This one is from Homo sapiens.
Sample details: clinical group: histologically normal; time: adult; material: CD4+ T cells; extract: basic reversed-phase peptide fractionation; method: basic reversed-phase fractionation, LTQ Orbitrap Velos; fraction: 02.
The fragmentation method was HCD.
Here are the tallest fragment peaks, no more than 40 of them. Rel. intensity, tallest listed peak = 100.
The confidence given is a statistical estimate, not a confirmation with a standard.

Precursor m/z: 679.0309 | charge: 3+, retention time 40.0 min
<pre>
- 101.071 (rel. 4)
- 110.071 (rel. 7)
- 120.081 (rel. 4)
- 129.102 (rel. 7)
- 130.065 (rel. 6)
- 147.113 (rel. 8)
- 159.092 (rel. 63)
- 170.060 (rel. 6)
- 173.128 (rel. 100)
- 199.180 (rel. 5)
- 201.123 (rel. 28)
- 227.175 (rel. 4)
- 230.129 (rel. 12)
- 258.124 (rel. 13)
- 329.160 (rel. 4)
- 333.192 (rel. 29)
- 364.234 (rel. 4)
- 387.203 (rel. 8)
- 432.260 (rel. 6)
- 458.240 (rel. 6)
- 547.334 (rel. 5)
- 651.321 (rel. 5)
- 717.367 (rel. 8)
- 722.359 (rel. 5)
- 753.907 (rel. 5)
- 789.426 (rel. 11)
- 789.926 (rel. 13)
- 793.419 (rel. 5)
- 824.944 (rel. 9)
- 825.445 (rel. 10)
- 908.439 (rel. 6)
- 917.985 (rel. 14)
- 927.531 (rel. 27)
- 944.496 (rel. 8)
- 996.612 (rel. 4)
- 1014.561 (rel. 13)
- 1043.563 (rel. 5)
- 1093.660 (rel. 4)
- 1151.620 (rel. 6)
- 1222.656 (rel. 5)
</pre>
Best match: TVWAAGAGVAHSPPSTLVWK
Certainty: firm, 99%
Also possible: n/a
Mods: none | Molecular formula: C95H143N25O25 | Calculated monoisotopic mass: 2034.0687 Da | Precursor mass error: +1.1 ppm | Share of listed intensity explained: 82% | From protein: Lamin-B2 (LMNB2, Q03252) | Species: Homo sapiens | Observed mass: 2034.071 Da
Peak labels:
147.113	y1
333.192	y2
432.260	y3
927.531	y8
1014.561	y9
1151.620	y10
1222.656	y11
753.907	y15^2
789.426	y16^2
824.944	y17^2
917.985	y18^2
201.123	b2
387.203	b3
458.240	b4
129.102	y1-H2O
173.128	a2
230.129	WA-CO internal
258.124	WA internal
329.160	WAA internal
110.071	imm(H)
159.092	imm(W)
789.926	y16^2+i
825.445	y17^2+i